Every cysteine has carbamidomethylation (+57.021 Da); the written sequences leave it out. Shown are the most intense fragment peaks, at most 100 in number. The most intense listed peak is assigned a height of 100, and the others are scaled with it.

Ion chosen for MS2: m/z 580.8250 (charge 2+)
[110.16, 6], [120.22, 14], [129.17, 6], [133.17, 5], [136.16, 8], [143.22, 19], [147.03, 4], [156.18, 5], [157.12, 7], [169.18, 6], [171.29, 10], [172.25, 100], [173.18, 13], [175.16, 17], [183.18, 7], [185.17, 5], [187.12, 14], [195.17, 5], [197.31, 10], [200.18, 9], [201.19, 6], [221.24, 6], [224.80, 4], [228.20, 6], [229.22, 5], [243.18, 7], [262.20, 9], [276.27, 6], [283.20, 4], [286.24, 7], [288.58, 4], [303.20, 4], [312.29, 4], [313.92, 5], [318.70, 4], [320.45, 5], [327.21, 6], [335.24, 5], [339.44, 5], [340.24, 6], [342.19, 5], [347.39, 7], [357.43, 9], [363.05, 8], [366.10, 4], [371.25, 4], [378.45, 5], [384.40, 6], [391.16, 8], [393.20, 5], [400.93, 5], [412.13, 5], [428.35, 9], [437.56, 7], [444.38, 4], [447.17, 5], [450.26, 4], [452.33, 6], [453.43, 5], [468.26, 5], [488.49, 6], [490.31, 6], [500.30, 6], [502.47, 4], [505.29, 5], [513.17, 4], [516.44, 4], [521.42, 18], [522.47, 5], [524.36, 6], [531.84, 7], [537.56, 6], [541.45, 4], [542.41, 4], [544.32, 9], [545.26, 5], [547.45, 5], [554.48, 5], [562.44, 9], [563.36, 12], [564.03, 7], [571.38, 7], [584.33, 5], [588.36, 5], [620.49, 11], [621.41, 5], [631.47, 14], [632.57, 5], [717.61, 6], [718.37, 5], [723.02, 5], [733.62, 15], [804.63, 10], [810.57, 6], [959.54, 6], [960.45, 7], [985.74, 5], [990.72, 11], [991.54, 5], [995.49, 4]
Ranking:
1. GIDAALVAFQR, probability 99%
Mods: none
Formula: C52H85N15O15
Monoisotopic mass: 1159.6350 Da
Mass error: +0.4 ppm
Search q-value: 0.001
From protein: Uncharacterized protein (DR_C0027, Q9RZG0)
Residues: 44-54
Measured neutral mass: 1159.635 Da
Annotated peaks:
120.22,imm(F)
143.22,a2+
171.29,b2+
175.16,y1+
357.43,b4+
428.35,b5+
521.42,y4+
522.47,y4+ iso1
541.45,b6+
620.49,y5+
621.41,y5+ iso1
733.62,y6+
804.63,y7+
990.72,y9+
991.54,y9+ iso1

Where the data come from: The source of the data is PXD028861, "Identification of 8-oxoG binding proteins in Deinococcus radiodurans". The sample was obtained from Deinococcus radiodurans R1 = ATCC 13939 = DSM 20539. The study searches for proteins in Deinococcus radiodurans that preferentially bind RNA carrying the oxidative lesion 8-oxoG. Whole-cell lysates were pulled down with biotinylated RNA oligonucleotides carrying 8-oxoG or unmodified guanine, and the bound proteins were identified by LC-MS/MS and compared between the two baits. The enzyme used for digestion was trypsin. The fragmentation method was HCD. MS2 resolution: low (0.5 m/z tolerance).